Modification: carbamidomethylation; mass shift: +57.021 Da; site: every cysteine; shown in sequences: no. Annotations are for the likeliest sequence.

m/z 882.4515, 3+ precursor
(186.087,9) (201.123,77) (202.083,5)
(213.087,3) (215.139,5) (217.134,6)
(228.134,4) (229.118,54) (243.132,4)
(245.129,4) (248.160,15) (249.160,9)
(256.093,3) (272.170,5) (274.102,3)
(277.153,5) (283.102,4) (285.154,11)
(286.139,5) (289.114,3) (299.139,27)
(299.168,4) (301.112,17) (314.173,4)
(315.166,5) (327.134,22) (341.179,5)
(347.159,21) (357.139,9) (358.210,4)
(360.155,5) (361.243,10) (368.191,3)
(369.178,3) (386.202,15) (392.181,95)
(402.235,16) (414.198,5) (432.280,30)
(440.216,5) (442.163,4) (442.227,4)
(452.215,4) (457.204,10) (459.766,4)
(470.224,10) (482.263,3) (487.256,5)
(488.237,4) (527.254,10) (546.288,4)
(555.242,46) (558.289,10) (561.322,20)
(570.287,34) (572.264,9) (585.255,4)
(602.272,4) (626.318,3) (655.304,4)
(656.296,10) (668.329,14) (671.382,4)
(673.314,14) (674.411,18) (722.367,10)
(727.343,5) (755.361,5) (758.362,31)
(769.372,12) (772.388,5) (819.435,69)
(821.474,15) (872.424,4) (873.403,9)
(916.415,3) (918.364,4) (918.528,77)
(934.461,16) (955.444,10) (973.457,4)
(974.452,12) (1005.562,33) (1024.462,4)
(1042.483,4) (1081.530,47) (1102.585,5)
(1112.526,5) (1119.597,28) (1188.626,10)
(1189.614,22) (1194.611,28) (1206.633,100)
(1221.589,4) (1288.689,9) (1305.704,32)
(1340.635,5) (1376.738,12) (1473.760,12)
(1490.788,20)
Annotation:
y_2	248.160
y_3	361.243
y_4	432.280
y_5	561.322
y_6	674.411
y_7	821.474
y_8	918.528
y_8++	459.766
y_9	1005.562
y_10	1119.597
y_11	1206.633
y_12	1305.704
y_13	1376.738
y_14	1490.788
b_2	229.118
b_3	392.181
b_4	555.242
b_5	668.329
b_6	769.372
b_8	955.444
b_9	1042.483
b_12	1340.635
y_7-H2O++	402.235
y_10-NH3	1102.585
y_11-H2O	1188.626
y_11-NH3	1189.614
y_12-NH3	1288.689
y_14-NH3	1473.760
b_9-H2O	1024.462
a_2	201.123
internal-NA	186.087
internal-SN	202.083
internal-IT	215.139
internal-PF-CO	217.134
internal-IN	228.134
internal-LE	243.132
internal-PF	245.129
internal-IY-CO	249.160
internal-GES-H2O	256.093
internal-GES	274.102
internal-IY	277.153
internal-NAV	285.154
internal-SNS	289.114
internal-YY-CO	299.139
internal-INA	299.168
internal-LEA	314.173
internal-SIN	315.166
internal-YY	327.134
internal-PFL	358.210
internal-SINA	386.202
internal-IYY	440.216
internal-PFLE	487.256
internal-PFLEA	558.289
Interpretation: DIYYITGESINAVSNSPFLEALTK
Certainty: 99%
Elemental formula: C120H185N27O40
Calculated monoisotopic mass: 2644.3272 Da
Error: +2.1 ppm
Matched intensity: 67%
Bonds covered: 20 of 23
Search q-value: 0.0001
Organism: Plasmodium berghei
Neutral mass: 2644.333 Da

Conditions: Proteolytic enzyme: trypsin. Measurements were performed with Q Exactive Plus as the instrument.